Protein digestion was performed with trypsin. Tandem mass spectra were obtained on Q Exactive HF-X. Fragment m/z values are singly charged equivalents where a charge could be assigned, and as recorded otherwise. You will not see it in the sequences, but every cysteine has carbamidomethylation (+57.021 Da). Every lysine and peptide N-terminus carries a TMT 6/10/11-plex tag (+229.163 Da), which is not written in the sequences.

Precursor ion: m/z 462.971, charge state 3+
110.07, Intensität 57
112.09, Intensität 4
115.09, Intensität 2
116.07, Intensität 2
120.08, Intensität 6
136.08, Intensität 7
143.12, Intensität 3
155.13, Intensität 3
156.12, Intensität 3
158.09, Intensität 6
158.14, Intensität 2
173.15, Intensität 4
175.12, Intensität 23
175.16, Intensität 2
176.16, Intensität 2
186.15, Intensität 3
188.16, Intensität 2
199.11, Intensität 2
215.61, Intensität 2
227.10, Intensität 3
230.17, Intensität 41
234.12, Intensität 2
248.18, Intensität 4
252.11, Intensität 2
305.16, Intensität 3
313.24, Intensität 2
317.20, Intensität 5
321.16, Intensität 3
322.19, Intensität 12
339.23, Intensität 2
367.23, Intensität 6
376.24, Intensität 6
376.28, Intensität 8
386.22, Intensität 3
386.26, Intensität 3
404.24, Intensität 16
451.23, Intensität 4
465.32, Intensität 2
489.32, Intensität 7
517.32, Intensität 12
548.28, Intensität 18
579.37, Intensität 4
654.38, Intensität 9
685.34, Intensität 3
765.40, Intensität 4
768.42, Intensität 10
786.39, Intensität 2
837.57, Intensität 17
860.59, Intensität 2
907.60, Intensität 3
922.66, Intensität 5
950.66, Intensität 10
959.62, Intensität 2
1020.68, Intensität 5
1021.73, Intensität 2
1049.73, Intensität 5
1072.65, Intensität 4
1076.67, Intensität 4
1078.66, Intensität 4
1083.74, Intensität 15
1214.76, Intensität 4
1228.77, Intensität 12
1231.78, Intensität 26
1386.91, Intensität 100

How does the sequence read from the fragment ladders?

Charge 3+ and m/z 462.971 put the neutral mass of the precursor at 1385.891 Da.

The y ions, taken from the C-terminus, build up from water plus a proton (19.018):
y1 175.12: +156.10 = R
y? 907.60: +732.48 = a gap, left open
y? 1020.68: +113.08 = L/I
From the final y ion to the whole peptide (MH+): 366.22 = H with the terminal +229.16

b ladder as read from the N-terminus, with a proton (1.007) as the base:
b1 367.23: +366.22 = H with the terminal +229.16
b3 837.57: +470.34 = a gap consistent with K(+229.16) + L/I
b4 950.66: +113.09 = L/I
b5 1049.73: +99.07 = V
Going from the last b ion to the whole peptide (MH+ minus water): 319.16 = a gap consistent with R + Y

Across the two ladders, b 837.57 to the complement of y 907.60: 357.26 = K(+229.16)
Across the two ladders, b 1049.73 to the complement of y 175.12: 163.06 = Y

This spectrum was matched to HLKIVYR, which has a computed mass of 1385.891 Da. Caveat: nothing in these steps tells L from I.

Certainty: confident, 99%
Fragment annotation: 175.12 -> y1+ +R, 907.60 -> y5+, 1020.68 -> y6+ +L, 367.23 -> b1+ +H, 837.57 -> b3+ +LK, 950.66 -> b4+ +I, 1049.73 -> b5+ +V, 158.09 -> y1-NH3+, 321.16 -> y2-NH3+, 339.23 -> a1+, 922.66 -> a4+, 1021.73 -> a5+, 1386.91 -> parent+, 110.07 -> immonium H, 112.09 -> immonium R-NH3, 136.08 -> immonium Y, 230.17 -> whole tag